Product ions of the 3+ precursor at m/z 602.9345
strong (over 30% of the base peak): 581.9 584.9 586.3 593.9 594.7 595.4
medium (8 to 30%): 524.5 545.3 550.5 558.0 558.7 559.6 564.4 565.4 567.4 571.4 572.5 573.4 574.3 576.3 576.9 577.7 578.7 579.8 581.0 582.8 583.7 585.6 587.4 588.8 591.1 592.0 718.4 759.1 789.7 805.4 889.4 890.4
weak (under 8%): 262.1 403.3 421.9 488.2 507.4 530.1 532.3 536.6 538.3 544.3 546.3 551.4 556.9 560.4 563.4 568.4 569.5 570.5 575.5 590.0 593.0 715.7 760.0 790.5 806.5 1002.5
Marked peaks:
* 488.2 = y4
* 718.4 = y6
* 805.4 = y7
* 403.3 = y7^2
* 581.9 = y10^2
* 530.1 = b5
* 889.4 = b8
* 1002.5 = b9
* 545.3 = b10^2
* 806.5 = y7 13C
* 890.4 = b8 13C
Candidates:
  (carb)-ASRGDDEDISTEFGHK (confidence 0.30)
Precursor neutral mass: 1805.782 Da

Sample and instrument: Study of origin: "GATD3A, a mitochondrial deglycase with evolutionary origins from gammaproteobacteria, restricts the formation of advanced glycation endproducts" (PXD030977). Sampled organism(s): Mus musculus. Protein cleavage by trypsin. Measured on Orbitrap Fusion Lumos (CID). Fragment masses are of low resolution, good to about 0.5 m/z.